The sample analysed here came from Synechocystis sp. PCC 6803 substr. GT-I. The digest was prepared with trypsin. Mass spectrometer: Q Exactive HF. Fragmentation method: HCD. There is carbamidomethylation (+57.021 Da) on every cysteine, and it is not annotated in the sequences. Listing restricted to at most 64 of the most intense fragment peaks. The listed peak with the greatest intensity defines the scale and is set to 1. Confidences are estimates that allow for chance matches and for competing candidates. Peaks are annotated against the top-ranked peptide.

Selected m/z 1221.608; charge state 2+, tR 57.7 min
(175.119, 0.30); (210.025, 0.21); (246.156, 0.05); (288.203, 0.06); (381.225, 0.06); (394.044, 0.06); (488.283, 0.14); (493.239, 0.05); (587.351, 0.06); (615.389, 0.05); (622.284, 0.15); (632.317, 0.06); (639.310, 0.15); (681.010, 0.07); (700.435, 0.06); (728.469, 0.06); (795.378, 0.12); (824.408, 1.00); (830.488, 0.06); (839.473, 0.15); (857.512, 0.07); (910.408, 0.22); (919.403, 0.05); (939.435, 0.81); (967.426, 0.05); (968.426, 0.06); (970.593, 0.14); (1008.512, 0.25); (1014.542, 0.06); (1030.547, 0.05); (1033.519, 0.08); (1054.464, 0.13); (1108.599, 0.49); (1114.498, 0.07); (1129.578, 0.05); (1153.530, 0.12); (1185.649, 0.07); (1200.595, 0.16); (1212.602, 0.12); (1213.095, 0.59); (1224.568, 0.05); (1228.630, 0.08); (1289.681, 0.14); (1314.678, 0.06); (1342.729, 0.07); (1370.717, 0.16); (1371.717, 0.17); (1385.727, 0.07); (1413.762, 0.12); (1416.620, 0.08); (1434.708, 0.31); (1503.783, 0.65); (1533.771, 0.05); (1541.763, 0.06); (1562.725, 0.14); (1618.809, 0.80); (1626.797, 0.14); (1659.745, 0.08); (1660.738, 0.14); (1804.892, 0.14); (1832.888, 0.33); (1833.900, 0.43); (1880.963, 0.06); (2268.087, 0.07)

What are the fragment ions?
175.12 y1
246.16 y2
381.23 b3
493.24 b4-NH3
622.28 b5-NH3
639.31 b5
824.41 y7
939.44 y8
1008.51 b8
1033.52 b18++
1054.46 y9
1153.53 y10
1212.60 parent-H2O++
1213.10 parent-NH3++
1224.57 y11
1289.68 b11
1371.72 b12-NH3
1434.71 y13
1503.78 b13
1618.81 b14
2268.09 b20

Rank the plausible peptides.
(-17.03)-QLREELQQPLAVDDYVNAMAR
Estimated probability: 0.99

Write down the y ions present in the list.
y1, y2, y7, y8, y9, y10, y11 and y13.

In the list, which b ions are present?
b3, b5, b8, b11, b13, b14, b18 and b20.